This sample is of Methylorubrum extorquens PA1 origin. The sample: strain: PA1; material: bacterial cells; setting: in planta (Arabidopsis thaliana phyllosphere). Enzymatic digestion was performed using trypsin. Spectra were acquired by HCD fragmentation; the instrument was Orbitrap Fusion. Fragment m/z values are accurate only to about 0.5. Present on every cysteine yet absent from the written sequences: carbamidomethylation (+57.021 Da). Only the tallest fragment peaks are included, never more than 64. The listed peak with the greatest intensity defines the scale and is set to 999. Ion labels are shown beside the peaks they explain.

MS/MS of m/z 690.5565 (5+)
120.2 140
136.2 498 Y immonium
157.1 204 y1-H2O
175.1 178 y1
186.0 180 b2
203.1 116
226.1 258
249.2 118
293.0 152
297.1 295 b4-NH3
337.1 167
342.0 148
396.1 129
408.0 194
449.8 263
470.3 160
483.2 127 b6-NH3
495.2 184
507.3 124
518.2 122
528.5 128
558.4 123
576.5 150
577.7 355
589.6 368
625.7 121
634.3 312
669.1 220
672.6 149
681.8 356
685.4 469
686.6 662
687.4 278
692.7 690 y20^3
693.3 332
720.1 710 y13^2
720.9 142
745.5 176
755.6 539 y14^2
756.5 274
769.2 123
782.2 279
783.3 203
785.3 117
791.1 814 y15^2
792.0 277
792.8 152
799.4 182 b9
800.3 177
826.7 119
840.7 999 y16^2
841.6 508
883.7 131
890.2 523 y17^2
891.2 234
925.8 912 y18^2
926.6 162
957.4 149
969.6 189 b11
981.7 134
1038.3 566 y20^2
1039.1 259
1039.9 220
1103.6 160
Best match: ANAGDAEGLVALYEPQAVVAAGDIVATGHDEIRR (prob. 0.90)
Formula: C148H238N44O51
Theoretical neutral mass: 3447.7383 Da
Precursor mass error: +2.3 ppm
Observed mass: 3447.746 Da